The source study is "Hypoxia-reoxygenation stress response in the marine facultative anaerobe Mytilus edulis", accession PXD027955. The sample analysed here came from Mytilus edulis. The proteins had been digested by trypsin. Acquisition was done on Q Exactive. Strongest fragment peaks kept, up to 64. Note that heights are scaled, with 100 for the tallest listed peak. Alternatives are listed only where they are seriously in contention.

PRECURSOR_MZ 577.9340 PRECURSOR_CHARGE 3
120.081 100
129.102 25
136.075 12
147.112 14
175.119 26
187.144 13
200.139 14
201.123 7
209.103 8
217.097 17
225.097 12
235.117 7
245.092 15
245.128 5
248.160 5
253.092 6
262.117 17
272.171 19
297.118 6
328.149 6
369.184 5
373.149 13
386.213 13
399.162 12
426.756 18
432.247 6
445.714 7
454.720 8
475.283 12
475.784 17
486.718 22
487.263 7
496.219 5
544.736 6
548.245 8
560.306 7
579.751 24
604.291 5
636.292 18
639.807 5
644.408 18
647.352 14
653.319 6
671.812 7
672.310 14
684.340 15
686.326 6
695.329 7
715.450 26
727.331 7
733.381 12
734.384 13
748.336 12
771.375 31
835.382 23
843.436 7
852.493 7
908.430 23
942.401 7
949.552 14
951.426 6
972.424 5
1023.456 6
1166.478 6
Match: FNQALADHSNM[+15.9949]TNPR
How sure: 99%
Molecular formula: C71H110N24O25S
Error: +0.4 ppm
Explained intensity: 51%
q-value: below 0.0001
Protein: SRPR (MEDL_50233, A0A8S3TVZ5)
Residues: 525-539
Protein's organism: Mytilus edulis
Measured neutral mass: 1730.780 Da
Residues the ladder does not order: F1-N2, A6-D7, N10-M11
Assigned peaks: 120.081 is immonium F, 175.119 is y1, 245.092 is b2-NH3, 262.117 is b2, 272.171 is y2, 369.184 is y3-NH3, 373.149 is b3-NH3, 386.213 is y3, 454.720 is y8-CH4SO++, 486.718 is y8++, 487.263 is y4, 579.751 is y10++, 604.291 is y11-CH4SO++, 636.292 is y11++, 639.807 is y12-CH4SO++, 671.812 is y12++, 684.340 is y6-CH4SO, 727.331 is y13-NH3++, 748.336 is y6, 771.375 is y7-CH4SO, 835.382 is y7, 908.430 is y8-CH4SO, 972.424 is y8, 1023.456 is y9-CH4SO